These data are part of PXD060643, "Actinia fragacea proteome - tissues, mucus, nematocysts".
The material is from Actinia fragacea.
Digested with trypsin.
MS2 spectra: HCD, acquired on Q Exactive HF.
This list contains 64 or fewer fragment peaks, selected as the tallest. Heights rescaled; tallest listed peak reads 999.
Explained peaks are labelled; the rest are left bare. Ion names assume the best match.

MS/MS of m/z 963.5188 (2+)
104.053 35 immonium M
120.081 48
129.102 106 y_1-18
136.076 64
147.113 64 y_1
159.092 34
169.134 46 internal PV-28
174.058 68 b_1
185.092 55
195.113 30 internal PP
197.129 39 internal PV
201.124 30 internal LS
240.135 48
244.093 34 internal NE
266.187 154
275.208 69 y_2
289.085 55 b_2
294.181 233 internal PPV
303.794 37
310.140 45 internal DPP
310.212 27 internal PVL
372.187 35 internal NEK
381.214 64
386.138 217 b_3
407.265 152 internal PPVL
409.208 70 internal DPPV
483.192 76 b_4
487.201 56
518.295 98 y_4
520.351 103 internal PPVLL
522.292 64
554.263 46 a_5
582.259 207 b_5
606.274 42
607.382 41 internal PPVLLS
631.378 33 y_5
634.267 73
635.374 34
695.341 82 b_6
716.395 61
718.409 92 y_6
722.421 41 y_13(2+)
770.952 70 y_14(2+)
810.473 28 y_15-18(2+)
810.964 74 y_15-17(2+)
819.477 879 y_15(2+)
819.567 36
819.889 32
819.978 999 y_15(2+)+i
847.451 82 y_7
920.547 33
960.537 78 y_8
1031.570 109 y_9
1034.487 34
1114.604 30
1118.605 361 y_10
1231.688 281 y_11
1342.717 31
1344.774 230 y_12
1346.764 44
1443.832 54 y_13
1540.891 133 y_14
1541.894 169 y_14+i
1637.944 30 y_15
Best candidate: (+42.01)-MDPPVLLSALESINEKK, 99%
Monoisotopic mass: 1925.0180 Da
Precursor mass error: +2.6 ppm
Cleavages seen: 15 of 16
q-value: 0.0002
Source protein: Uncharacterized protein LOC116297536 (LOC116297536, A0A6P8I1H7)
Protein positions: 1-17
Observed mass: 1925.023 Da
Order taken from the database: N14-E15